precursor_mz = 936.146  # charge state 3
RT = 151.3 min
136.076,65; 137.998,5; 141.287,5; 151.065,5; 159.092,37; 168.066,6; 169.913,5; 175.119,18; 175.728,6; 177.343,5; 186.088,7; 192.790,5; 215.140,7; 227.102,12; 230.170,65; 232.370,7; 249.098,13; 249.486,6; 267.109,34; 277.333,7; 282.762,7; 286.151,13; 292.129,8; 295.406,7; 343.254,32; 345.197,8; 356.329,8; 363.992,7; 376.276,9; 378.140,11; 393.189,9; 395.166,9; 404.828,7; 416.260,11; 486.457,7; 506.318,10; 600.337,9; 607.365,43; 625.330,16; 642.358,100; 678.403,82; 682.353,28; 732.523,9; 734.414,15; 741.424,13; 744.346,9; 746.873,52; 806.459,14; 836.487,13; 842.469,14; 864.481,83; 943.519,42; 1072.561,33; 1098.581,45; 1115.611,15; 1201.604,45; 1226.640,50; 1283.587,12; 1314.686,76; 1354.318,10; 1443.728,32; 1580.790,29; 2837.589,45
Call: [TMT6plex]-LYTAWAYQHELEETTVPEIQR
Match confidence: 0.99
Theoretical neutral mass: 2805.4176 Da; Explained intensity: 79%; Bond coverage: 17 of 20; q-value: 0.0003; From protein: Pre-mRNA-splicing factor ATP-dependent RNA helicase DHX16 (DHX16, O60231); Location: 737-757; Species: Homo sapiens; Measured neutral mass: 2805.416 Da; Order taken from the database: A6-Y7, P17-E18, I19-Q20
Fragment matches: 136.076 = immonium Y, 159.092 = immonium W, 175.119 = y1, 227.102 = internal PE, 230.170 = tag ion, 249.098 = internal HE-H2O, 267.109 = internal HE, 286.151 = y2-NH3, 292.129 = internal YQ, 343.254 = b1, 395.166 = internal QHE, 416.260 = y3, 506.318 = b2, 607.365 = b3, 625.330 = y5-NH3, 642.358 = y5, 678.403 = b4, 682.353 = b9²⁺, 741.424 = y6, 746.873 = b10²⁺, 836.487 = a5, 842.469 = y7, 864.481 = b5, 943.519 = y8, 1072.561 = y9, 1098.581 = b7, 1201.604 = y10, 1226.640 = b8, 1314.686 = y11, 1443.728 = y12, 1580.790 = y13

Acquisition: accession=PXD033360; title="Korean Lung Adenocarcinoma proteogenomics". In terms of species, the sample is from Homo sapiens. Sample details: material: lung tissue; clinical group: never-smoker lung adenocarcinoma without EGFR or ALK alteration; extract: tryptic peptides, high-pH reversed-phase fraction, global proteome; fraction: 12. Proteolysis: trypsin. Peptides were fragmented with HCD and the spectra were recorded on Q Exactive.